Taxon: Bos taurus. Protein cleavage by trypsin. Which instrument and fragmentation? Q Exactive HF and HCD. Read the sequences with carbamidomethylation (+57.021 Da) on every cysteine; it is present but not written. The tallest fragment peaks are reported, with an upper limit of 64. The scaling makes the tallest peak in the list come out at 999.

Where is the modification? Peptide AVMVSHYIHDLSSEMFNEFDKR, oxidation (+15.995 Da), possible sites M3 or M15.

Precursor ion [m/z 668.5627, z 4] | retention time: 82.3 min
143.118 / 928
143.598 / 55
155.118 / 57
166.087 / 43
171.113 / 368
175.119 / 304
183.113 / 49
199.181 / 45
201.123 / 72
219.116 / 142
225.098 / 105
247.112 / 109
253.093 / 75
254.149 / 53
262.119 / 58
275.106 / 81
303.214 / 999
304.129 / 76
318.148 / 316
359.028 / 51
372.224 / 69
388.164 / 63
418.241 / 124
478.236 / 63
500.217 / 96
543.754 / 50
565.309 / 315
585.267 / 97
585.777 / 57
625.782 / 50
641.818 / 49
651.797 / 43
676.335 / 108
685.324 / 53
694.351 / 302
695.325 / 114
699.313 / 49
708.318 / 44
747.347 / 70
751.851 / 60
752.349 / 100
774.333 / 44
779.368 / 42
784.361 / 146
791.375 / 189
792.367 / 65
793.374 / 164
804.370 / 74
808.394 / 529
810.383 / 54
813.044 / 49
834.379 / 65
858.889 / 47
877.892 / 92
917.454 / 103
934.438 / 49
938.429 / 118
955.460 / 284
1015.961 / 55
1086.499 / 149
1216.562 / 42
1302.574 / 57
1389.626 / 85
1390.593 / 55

Putting the modification on M3 matches b3 at 318.148, b14²⁺ at 793.374 and y8 at 1086.499; putting it on M15 does not. The site turns out to be M3: AVM[Oxidation]VSHYIHDLSSEMFNEFDKR.

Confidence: high, 99%
Marked peaks:
m/z 175.119: y1
m/z 303.214: y2
m/z 418.241: y3
m/z 565.309: y4
m/z 694.351: y5
m/z 808.394: y6
m/z 955.460: y7
m/z 478.236: y7²⁺
m/z 1086.499: y8
m/z 543.754: y8²⁺
m/z 1302.574: y10
m/z 651.797: y10²⁺
m/z 751.851: y12²⁺
m/z 877.892: y14²⁺
m/z 934.438: y15²⁺
m/z 1015.961: y16²⁺
m/z 752.349: y18³⁺
m/z 834.379: y20³⁺
m/z 171.113: b2
m/z 318.148: b3
m/z 804.370: b7
m/z 917.454: b8
m/z 585.267: b10²⁺
m/z 641.818: b11²⁺
m/z 793.374: b14²⁺
m/z 858.889: b15²⁺
m/z 143.598: y2-NH3²⁺
m/z 676.335: y5-H2O
m/z 791.375: y6-NH3
m/z 938.429: y7-NH3
m/z 254.149: b3-CH4SO
m/z 784.361: b14-H2O²⁺
m/z 143.118: a2
m/z 183.113: LS-H2O internal
m/z 201.123: LS internal
m/z 219.116: VM[Oxidation]-CO internal
m/z 225.098: SH internal
m/z 247.112: VM[Oxidation] internal
m/z 253.093: HD internal
m/z 262.119: FN internal
m/z 388.164: SHY internal